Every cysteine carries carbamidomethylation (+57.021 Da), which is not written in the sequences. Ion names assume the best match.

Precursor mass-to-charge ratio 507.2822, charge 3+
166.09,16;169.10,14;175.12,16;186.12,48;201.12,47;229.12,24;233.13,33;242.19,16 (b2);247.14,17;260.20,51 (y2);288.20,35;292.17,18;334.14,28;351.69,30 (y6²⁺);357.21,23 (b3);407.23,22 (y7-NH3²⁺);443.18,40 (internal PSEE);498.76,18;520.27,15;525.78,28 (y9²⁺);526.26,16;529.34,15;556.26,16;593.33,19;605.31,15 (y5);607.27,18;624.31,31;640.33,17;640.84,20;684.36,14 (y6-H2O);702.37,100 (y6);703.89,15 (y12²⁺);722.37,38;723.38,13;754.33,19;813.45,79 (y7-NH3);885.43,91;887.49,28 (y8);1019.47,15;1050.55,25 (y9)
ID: LKDLYGKPSEELK
Match probability: 0.99
Molecular formula: C69H114N16O22
Explained intensity: 42%
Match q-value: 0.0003

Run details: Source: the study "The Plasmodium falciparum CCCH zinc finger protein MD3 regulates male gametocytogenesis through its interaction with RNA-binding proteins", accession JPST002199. Experimental condition: organism: Plasmodium falciparum. The peptides come from proteins digested with trypsin. The peptide ions were fragmented by HCD.